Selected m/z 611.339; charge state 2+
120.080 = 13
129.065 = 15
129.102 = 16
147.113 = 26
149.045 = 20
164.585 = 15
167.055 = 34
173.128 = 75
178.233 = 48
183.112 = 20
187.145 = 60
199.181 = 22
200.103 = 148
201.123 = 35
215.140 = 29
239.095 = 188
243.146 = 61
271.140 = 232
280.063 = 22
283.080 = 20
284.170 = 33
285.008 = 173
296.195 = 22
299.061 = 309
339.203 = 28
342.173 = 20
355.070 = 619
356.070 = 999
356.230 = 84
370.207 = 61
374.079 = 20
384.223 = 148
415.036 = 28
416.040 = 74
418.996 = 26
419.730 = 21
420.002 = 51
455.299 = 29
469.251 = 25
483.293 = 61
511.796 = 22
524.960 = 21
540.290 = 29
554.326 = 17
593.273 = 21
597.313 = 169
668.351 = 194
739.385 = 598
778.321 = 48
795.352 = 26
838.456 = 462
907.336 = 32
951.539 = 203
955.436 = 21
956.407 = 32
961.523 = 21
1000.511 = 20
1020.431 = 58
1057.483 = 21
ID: GAAALVAAGAGQHK (confidence 0.99)
Cleavages seen: 11 of 13; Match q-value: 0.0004; Source protein: Vinculin (LOC113497872, A0A7E5VYM8); Location: 532-545; Protein's organism: Trichoplusia ni; Stretches of unproven order: G1-A2, G11-Q12
Peak identities: {"b2": 129.065, "y1-H2O": 129.102, "y1": 147.113, "b3": 200.103, "a4": 243.146, "b4": 271.140, "y2": 284.170, "a5": 356.230, "b5": 384.223, "y9²⁺": 419.730, "a6": 455.299, "y4": 469.251, "b6": 483.293, "y11²⁺": 511.796, "y5": 540.290, "b7": 554.326, "y6": 597.313, "y7": 668.351, "y8": 739.385, "y9": 838.456, "y10": 951.539}

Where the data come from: The study covers Spodoptera frugiperda and Trichoplusia ni. Experimental condition: strain: High Five; material: cells; extract: tryptic peptides, high pH reversed-phase prefractionated; method: MaxQuant Andromeda peak list, HCD FTMS. The protease used was trypsin. Peaks come from MaxQuant's processed lists, in which most multiply charged fragments are given as 1+.